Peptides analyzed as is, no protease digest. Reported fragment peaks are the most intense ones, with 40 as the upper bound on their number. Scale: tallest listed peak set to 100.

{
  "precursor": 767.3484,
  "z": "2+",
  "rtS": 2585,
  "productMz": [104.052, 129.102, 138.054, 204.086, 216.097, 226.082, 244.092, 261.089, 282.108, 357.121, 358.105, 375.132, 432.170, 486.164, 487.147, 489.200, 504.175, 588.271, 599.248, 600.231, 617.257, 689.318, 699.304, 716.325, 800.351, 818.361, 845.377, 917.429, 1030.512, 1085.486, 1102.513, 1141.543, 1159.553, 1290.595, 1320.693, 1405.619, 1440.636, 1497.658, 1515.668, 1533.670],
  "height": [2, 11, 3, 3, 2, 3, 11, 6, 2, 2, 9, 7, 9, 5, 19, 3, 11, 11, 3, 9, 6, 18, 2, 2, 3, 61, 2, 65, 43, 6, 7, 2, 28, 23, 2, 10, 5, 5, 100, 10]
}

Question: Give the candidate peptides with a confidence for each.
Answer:
- QDMELVETRPSGDG: confident, 99%

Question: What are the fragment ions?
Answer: {"y5": 432.170, "y6": 588.271, "y7": 689.318, "y8": 818.361, "y9": 917.429, "y10": 1030.512, "y11": 1159.553, "y12": 1290.595, "y13": 1405.619, "b2": 244.092, "b3": 375.132, "b4": 504.175, "b5": 617.257, "b6": 716.325, "b9": 1102.513, "y8-18": 800.351, "y11-18": 1141.543, "b2-18": 226.082, "b3-18": 357.121, "b3-17": 358.105, "b4-18": 486.164, "b4-17": 487.147, "b5-18": 599.248, "b5-17": 600.231, "b6-17": 699.304, "b9-17": 1085.486, "b13-18": 1440.636, "a2": 216.097, "precursor": 1533.670, "int(ME)": 261.089, "int(DMEL)": 489.200, "immonium M": 104.052}

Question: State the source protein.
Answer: BOLA class I histocompatibility antigen, alpha chain BL3-6 (P13752), residues 247 to 260; number of other genes with the same peptide: 115.